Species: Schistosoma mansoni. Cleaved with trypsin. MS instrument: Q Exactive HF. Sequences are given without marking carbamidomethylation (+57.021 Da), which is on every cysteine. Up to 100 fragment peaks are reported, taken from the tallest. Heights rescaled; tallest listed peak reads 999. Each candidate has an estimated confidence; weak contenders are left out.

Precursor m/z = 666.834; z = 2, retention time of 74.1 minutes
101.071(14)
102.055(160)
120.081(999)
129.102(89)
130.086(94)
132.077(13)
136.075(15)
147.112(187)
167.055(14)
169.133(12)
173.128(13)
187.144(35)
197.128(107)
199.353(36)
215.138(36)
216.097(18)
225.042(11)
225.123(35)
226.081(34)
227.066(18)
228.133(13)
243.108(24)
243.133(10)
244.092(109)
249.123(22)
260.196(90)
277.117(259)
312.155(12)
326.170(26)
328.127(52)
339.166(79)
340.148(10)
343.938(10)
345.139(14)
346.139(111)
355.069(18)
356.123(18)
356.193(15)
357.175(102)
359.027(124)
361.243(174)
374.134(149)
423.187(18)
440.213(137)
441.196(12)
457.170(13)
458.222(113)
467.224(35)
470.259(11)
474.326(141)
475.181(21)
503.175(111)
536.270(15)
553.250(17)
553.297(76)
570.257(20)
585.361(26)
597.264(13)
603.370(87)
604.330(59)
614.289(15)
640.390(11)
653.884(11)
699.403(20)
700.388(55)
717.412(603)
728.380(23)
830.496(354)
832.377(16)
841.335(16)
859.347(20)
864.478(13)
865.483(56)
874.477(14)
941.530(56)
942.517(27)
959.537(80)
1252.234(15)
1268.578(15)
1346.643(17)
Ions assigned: y1 +K 147.112; y2 +I 260.196; y3 +T 361.243; y4 +L 474.326; y5 +E 603.370; y6 +N 717.412; y7 +I 830.496; y8 +E 959.537; b2 +[-17.0265]-QD 227.066; b3 +F 374.134; b4 +E 503.175; b7 +INE 859.347; y1-H2O 129.102; y1-NH3 130.086; y5-H2O 585.361; y6-H2O 699.403; y6-NH3 700.388; y8-H2O 941.530; y8-NH3 942.517; b3-H2O 356.123; b7-H2O 841.335; a3 346.139; a4 475.181; internal-LT-CO 187.144; internal-LT-H2O 197.128; internal-LT 215.138; internal-NE-CO 216.097; internal-EI-H2O 225.123; internal-NE-H2O 226.081; internal-IN 228.133; internal-EI 243.133; internal-NE 244.092; internal-FE-CO 249.123; internal-FE 277.117; internal-EIN-H2O 339.166; internal-EIN 357.175; internal-NELT 458.222; internal-INEL 470.259; imm. Q 101.071; imm. E 102.055; imm. F 120.081
Likeliest peptide: [-17.0265]-QDFEINELTIK (confidence 99%)
PTMs: cyclisation to pyroglutamate on the N-terminus
Chemical formula: C60H93N13O21
Explained intensity: 82%
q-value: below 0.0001
Order not shown by the fragments: Q1-D2